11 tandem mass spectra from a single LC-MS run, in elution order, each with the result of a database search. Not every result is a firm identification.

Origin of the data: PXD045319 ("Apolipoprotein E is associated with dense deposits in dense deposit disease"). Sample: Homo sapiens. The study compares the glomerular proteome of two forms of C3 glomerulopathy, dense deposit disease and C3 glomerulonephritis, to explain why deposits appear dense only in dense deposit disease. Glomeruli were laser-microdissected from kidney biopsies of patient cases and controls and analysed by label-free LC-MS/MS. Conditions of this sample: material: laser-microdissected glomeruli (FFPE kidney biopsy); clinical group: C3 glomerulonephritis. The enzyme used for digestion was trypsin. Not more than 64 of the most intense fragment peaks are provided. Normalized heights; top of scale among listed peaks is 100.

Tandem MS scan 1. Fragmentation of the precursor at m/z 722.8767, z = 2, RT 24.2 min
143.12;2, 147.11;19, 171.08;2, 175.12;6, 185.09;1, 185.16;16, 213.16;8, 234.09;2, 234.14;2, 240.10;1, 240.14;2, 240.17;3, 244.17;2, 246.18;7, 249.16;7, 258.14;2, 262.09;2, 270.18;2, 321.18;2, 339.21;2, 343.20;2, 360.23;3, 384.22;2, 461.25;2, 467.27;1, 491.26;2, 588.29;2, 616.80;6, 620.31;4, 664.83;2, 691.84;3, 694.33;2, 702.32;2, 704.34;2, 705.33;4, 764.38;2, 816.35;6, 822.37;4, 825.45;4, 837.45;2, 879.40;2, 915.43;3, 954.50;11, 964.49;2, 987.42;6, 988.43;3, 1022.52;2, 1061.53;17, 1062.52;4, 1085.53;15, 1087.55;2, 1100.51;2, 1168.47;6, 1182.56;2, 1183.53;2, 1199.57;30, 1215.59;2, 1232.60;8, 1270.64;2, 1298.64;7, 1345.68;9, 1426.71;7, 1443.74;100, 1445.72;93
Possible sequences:
1. VLGNPK[Methyl]SDEMNVK | 90%
Modifications: methylation on K6; Molecular formula: C61H105N17O21S; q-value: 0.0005; Measured neutral mass: 1443.739 Da
Assigned peaks:
m/z 147.11: y1
m/z 185.16: a2
m/z 213.16: b2
m/z 246.18: y2
m/z 270.18: b3
m/z 343.20: y3-NH3
m/z 360.23: y3
m/z 384.22: b4
m/z 491.26: y4
m/z 588.29: y10 2+
m/z 616.80: y11 2+
m/z 620.31: y5
m/z 664.83: y12-NH3 2+
m/z 822.37: y7
m/z 825.45: b8
m/z 954.50: b9
m/z 1061.53: y9
m/z 1085.53: b10
m/z 1199.57: b11
m/z 1232.60: y11
m/z 1270.64: a12
m/z 1298.64: b12
m/z 1345.68: y12

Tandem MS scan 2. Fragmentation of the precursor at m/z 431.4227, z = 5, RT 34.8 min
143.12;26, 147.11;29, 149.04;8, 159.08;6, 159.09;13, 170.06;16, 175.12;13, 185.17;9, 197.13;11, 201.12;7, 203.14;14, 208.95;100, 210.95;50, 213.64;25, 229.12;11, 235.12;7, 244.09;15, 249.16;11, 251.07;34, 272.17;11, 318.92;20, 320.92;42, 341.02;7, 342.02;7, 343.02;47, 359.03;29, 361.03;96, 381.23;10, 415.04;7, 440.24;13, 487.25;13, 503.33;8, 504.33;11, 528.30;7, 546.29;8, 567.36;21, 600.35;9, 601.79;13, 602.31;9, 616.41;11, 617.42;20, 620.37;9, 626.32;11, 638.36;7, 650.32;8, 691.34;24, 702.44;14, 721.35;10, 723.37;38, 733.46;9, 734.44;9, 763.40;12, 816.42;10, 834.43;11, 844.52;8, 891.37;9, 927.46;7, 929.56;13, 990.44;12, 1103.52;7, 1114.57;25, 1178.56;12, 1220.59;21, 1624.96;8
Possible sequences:
1. LYAK[Methyl]TGDAVEFQC[Carbamidomethyl]KFPHK | 30%
Measured neutral mass: 2152.077 Da
Assigned peaks:
m/z 147.11: y1
m/z 249.16: a2
m/z 381.23: y3
m/z 528.30: y4
m/z 546.29: y8 2+
m/z 601.79: y9-H2O 2+
m/z 626.32: y16 3+
m/z 763.40: b7
m/z 816.42: y6
m/z 834.43: b8
m/z 927.46: y7-NH3
m/z 1220.59: y9

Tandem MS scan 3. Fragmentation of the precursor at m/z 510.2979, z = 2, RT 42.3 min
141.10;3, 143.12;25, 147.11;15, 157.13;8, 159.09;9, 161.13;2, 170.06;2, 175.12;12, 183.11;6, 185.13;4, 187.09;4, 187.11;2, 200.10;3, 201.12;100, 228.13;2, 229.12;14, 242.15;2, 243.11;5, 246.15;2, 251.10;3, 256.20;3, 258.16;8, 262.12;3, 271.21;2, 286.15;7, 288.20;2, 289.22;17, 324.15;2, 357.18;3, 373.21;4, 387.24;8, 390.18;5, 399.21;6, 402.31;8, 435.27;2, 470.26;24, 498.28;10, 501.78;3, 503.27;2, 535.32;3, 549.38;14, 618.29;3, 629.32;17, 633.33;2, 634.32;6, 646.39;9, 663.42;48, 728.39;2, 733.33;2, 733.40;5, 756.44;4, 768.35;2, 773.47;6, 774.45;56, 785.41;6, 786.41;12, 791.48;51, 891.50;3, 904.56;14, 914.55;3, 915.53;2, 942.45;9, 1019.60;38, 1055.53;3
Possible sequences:
1. DLQNFLK[Methyl]K | 65%
2. DLQNFLKK[Methyl] | 20%
Measured neutral mass: 1018.581 Da
Assigned peaks (first sequence):
m/z 147.11: y1
m/z 201.12: a2
m/z 229.12: b2
m/z 242.15: int. LQ
m/z 243.11: int. QN
m/z 256.20: int. LK[Methyl]
m/z 262.12: int. NF
m/z 271.21: y2-H2O
m/z 289.22: y2
m/z 357.18: b3
m/z 390.18: int. QNF
m/z 402.31: y3
m/z 501.78: precursor-NH3 2+
m/z 549.38: y4
m/z 618.29: b5
m/z 646.39: y5-NH3
m/z 663.42: y5
m/z 774.45: y6-NH3
m/z 791.48: y6
m/z 904.56: y7
m/z 1019.60: precursor

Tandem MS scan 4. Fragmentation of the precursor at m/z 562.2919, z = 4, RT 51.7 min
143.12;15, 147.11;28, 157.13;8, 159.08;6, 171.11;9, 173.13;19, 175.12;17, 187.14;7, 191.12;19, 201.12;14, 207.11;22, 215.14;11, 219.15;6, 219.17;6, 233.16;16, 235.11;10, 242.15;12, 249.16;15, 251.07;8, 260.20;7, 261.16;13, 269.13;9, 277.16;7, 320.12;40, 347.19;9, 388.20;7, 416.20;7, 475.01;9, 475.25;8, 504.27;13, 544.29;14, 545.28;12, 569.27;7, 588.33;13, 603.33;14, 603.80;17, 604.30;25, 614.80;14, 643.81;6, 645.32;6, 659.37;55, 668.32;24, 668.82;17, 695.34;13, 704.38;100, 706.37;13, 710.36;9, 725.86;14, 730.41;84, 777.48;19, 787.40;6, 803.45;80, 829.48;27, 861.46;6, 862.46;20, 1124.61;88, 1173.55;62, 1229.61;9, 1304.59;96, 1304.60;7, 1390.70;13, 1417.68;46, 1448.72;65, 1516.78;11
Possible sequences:
1. K[Methyl]STDHPKYSDMIVAAIQAEK | 60%
2. KSTDHPK[Methyl]YSDMIVAAIQAEK | 25%
Measured neutral mass: 2245.138 Da
Assigned peaks (first sequence):
m/z 147.11: y1
m/z 242.15: int. VAA
m/z 347.19: y3
m/z 475.25: y4
m/z 659.37: y6
m/z 730.41: y7
m/z 829.48: y8
m/z 1173.55: b10
m/z 1304.59: b11
m/z 1417.68: b12

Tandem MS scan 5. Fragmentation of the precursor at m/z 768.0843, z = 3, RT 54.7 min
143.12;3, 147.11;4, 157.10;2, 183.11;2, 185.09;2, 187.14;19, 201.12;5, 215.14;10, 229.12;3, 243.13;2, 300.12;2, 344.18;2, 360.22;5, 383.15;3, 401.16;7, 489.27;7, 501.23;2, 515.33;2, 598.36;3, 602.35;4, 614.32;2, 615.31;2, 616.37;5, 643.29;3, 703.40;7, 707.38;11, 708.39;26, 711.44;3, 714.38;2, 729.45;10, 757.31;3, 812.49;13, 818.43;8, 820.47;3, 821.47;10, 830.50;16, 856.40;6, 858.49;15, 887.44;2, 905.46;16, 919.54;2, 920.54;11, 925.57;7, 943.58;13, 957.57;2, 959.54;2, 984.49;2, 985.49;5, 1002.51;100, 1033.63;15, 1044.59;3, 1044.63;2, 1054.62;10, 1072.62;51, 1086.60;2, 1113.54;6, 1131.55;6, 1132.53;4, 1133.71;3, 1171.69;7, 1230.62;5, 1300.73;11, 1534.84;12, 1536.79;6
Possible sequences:
1. TLTGK[Methyl]TITLEVEPSDTIENVK | 85%
Modifications: methylation on K5; Molecular formula: C100H172N24O37; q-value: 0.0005; Measured neutral mass: 2301.231 Da
Assigned peaks:
m/z 147.11: y1
m/z 157.10: int. PS-CO
m/z 185.09: int. PS
m/z 187.14: a2
m/z 201.12: int. EV-CO
m/z 215.14: b2
m/z 229.12: int. EV
m/z 243.13: int. LE
m/z 300.12: int. PSD
m/z 344.18: int. TLE
m/z 360.22: y3
m/z 489.27: y4
m/z 598.36: b6-H2O
m/z 602.35: y5
m/z 616.37: b6
m/z 643.29: int. PSDTIE
m/z 703.40: y6
m/z 711.44: b7-H2O
m/z 729.45: b7
m/z 812.49: b8-H2O
m/z 818.43: y7
m/z 830.50: b8
m/z 887.44: y8-H2O
m/z 905.46: y8
m/z 925.57: b9-H2O
m/z 943.58: b9
m/z 984.49: y9-H2O
m/z 985.49: y9-NH3
m/z 1002.51: y9
m/z 1044.63: a10
m/z 1054.62: b10-H2O
m/z 1072.62: b10
m/z 1113.54: y10-H2O
m/z 1131.55: y10
m/z 1171.69: b11
m/z 1230.62: y11
m/z 1300.73: b12

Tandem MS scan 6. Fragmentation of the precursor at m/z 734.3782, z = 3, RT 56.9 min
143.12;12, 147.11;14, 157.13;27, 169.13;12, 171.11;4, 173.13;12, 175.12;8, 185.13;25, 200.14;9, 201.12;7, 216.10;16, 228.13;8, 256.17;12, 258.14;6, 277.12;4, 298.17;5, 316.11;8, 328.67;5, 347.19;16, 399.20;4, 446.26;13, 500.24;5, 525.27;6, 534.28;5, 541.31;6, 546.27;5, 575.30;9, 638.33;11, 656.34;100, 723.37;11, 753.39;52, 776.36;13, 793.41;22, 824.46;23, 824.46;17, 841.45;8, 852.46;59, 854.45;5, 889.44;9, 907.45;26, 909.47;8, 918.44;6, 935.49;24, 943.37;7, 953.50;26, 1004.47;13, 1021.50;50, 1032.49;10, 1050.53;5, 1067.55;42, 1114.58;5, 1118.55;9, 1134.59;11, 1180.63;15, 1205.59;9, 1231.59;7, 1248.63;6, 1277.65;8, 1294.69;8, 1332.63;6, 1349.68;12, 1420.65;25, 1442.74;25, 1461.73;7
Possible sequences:
1. LRK[Formyl]DDPVTNLNNAFEVAEK | 90%
Modifications: formylation on K3; Molecular formula: C95H153N27O33; Measured neutral mass: 2200.113 Da
Assigned peaks:
m/z 143.12: int. VA-CO
m/z 147.11: y1
m/z 171.11: int. VA
m/z 173.13: int. VT-CO
m/z 200.14: int. NL-CO
m/z 201.12: int. VT
m/z 216.10: int. TN
m/z 228.13: int. NL
m/z 258.14: y2-H2O
m/z 277.12: int. FE
m/z 298.17: int. PVT
m/z 328.67: b5 2+
m/z 347.19: y3
m/z 446.26: y4
m/z 525.27: b9-H2O 2+
m/z 534.28: b9 2+
m/z 541.31: b4
m/z 575.30: y5
m/z 638.33: b5-H2O
m/z 656.34: b5
m/z 753.39: b6
m/z 793.41: y7
m/z 824.46: a7
m/z 852.46: b7
m/z 889.44: y8-H2O
m/z 907.45: y8
m/z 935.49: b8-H2O
m/z 953.50: b8
m/z 1004.47: y9-NH3
m/z 1021.50: y9
m/z 1067.55: b9
m/z 1134.59: y10
m/z 1180.63: b10
m/z 1231.59: y11-NH3
m/z 1248.63: y11
m/z 1277.65: b11-NH3
m/z 1349.68: y12

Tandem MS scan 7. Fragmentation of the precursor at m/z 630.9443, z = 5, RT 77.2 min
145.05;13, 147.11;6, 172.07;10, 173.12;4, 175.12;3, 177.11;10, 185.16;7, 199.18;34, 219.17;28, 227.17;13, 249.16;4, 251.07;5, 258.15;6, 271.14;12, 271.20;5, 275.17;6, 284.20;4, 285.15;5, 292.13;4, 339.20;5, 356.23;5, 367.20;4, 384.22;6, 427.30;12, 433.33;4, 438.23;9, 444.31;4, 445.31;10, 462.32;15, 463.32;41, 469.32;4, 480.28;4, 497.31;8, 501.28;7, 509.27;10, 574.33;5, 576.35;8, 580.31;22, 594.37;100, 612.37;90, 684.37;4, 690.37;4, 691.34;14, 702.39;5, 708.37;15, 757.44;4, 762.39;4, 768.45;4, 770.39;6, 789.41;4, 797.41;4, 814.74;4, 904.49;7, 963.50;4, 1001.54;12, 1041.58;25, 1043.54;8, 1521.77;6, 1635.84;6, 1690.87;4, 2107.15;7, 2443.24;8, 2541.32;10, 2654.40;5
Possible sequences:
1. LLGNVLVC[Carbamidomethyl]VLAHHFGK[Methyl]EFTPPVQAAYQK | 70%
2. LLGNVLVC[Carbamidomethyl]VLAHHFGKE[Methyl]FTPPVQAAYQK | 10%
Measured neutral mass: 3149.685 Da
Assigned peaks (first sequence):
m/z 147.11: y1
m/z 199.18: a2
m/z 227.17: b2
m/z 258.15: y2-NH3
m/z 271.14: int. GNV
m/z 275.17: y2
m/z 284.20: b3
m/z 285.15: int. LGN
m/z 384.22: int. LGNV
m/z 438.23: y3
m/z 469.32: a5
m/z 480.28: b5-NH3
m/z 497.31: b5
m/z 501.28: y9 2+
m/z 509.27: y4
m/z 580.31: y5
m/z 691.34: y6-NH3
m/z 708.37: y6
m/z 789.41: y14 2+
m/z 814.74: y21 3+
m/z 904.49: y8
m/z 1001.54: y9
m/z 2541.32: y22
m/z 2654.40: y23

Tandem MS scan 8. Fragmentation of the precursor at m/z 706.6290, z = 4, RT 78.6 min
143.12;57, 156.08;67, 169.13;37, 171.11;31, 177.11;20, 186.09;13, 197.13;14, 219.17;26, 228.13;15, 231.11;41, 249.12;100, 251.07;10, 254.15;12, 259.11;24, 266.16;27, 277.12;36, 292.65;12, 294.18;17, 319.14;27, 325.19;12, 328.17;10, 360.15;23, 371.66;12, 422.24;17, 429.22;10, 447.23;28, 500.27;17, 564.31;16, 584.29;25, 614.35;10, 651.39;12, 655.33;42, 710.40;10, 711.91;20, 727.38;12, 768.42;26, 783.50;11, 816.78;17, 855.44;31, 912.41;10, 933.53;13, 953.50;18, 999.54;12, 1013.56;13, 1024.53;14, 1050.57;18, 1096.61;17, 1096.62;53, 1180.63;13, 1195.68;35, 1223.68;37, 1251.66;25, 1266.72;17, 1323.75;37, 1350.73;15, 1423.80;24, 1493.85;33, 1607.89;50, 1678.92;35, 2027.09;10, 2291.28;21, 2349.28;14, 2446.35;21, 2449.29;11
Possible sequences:
1. EFTPPVQAAYQK[Methyl]VVAGVANALAHKYH | 75%
Measured neutral mass: 2822.487 Da
Assigned peaks:
m/z 156.08: y1
m/z 228.13: int. VAG
m/z 249.12: a2
m/z 259.11: b2-H2O
m/z 277.12: b2
m/z 292.65: y4 2+
m/z 294.18: int. PPV
m/z 319.14: y2
m/z 325.19: int. PVQ
m/z 328.17: y5 2+
m/z 360.15: b3-H2O
m/z 422.24: int. PPVQ
m/z 429.22: y3-H2O
m/z 447.23: y3
m/z 564.31: int. PPVQAA
m/z 584.29: y4
m/z 655.33: y5
m/z 768.42: y6
m/z 953.50: y8
m/z 1024.53: y9
m/z 1180.63: y11
m/z 1223.68: y23 2+
m/z 1251.66: y12
m/z 1350.73: y13
m/z 2349.28: y22
m/z 2446.35: y23

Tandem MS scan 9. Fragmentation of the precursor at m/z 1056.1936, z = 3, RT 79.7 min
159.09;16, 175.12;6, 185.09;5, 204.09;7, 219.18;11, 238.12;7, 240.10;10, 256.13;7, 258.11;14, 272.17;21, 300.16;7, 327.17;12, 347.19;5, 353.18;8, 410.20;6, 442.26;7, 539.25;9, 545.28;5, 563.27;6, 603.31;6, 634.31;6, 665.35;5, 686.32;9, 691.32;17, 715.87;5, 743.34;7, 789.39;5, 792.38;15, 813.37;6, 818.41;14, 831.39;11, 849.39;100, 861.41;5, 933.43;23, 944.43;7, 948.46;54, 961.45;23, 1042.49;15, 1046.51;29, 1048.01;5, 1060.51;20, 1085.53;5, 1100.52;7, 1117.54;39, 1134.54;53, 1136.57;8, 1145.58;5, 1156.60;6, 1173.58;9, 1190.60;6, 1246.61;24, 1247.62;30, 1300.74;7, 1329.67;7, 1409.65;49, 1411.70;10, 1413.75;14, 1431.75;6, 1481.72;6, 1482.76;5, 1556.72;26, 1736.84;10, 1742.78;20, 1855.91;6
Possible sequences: unknown
Measured neutral mass: 3165.559 Da

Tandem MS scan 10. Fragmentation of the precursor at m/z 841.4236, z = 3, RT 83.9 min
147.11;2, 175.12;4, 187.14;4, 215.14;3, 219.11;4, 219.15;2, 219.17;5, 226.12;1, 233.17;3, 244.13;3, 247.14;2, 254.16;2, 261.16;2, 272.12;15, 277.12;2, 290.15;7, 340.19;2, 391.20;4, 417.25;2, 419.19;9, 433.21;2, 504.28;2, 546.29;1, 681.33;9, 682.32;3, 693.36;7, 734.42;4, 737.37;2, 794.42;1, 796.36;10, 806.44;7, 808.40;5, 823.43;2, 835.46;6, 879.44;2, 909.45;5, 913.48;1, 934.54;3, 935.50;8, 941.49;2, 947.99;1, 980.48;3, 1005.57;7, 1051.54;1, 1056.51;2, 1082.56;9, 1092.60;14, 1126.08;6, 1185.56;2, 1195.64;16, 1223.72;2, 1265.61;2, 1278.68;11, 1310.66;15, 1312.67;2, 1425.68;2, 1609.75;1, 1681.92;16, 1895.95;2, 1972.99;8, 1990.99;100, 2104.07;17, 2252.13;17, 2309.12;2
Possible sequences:
1. GDVFIPRQPSN[Deamidated]DLFEIFEIER | 98%
Modifications: deamidation on N11; Molecular formula: C115H172N28O36; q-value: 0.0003; Measured neutral mass: 2521.249 Da
Assigned peaks:
m/z 175.12: y1
m/z 219.15: int. VF-CO
m/z 226.12: int. QP
m/z 233.17: int. FI-CO
m/z 244.13: a3
m/z 247.14: int. VF
m/z 254.16: int. PR
m/z 261.16: int. FI
m/z 272.12: b3
m/z 277.12: int. FE
m/z 391.20: a4
m/z 417.25: y3
m/z 419.19: b4
m/z 546.29: y4
m/z 681.33: int. PRQPSN[Deamidated]
m/z 693.36: y5
m/z 806.44: y6
m/z 913.48: b8
m/z 935.50: y7
m/z 980.48: b17-NH3 2+
m/z 1082.56: y8
m/z 1126.08: y18 2+
m/z 1195.64: y9
m/z 1310.66: y10
m/z 1425.68: y11
m/z 1609.75: y13
m/z 1972.99: y16-H2O
m/z 1990.99: y16
m/z 2104.07: y17

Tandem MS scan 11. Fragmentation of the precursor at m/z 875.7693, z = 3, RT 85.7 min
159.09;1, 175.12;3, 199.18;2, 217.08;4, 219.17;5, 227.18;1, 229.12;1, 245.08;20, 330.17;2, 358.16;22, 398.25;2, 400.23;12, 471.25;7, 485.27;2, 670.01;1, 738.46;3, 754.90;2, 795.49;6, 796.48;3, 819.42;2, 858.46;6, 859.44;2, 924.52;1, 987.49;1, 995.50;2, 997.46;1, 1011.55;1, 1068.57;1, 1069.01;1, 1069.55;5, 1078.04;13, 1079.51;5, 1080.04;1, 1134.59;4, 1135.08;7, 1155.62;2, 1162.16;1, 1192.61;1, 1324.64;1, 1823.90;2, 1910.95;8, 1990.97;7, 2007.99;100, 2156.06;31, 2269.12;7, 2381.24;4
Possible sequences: no peptide assigned
Measured neutral mass: 2624.286 Da